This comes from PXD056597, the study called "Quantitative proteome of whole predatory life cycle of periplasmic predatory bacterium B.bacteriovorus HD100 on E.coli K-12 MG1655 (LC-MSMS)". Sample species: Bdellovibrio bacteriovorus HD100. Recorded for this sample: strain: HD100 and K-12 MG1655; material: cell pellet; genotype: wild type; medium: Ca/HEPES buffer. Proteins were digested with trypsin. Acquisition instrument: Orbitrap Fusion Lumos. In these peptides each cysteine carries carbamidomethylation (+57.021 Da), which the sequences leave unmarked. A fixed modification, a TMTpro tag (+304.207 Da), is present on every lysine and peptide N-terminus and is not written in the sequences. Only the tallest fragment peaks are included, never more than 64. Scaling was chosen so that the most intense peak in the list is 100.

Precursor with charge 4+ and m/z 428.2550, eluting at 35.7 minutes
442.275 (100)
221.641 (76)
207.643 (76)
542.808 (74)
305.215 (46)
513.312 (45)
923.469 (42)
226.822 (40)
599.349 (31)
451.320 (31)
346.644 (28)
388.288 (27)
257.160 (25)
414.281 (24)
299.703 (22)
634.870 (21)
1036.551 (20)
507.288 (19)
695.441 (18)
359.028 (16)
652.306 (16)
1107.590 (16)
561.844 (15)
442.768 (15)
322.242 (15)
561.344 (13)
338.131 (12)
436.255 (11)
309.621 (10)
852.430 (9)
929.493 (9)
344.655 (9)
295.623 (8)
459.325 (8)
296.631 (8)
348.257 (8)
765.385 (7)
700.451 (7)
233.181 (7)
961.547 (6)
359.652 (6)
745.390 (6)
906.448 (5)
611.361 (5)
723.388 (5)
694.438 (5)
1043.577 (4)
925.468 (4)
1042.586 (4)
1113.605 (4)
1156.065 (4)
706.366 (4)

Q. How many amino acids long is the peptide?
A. Residues: 9.

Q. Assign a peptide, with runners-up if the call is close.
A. HAIAEYNRK
Posterior probability: 98%

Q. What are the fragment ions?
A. 221.64 [b1++], 257.16 [b2++], 305.22 [tag ion], 414.28 [a1], 442.28 [b1], 442.77 [y4++], 451.32 [y1], 507.29 [y5++], 513.31 [b2], 542.81 [y6++], 599.35 [y7++], 634.87 [y8++]

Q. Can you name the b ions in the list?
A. b1 and b2.

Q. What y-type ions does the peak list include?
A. y1, y4, y5, y6, y7 and y8.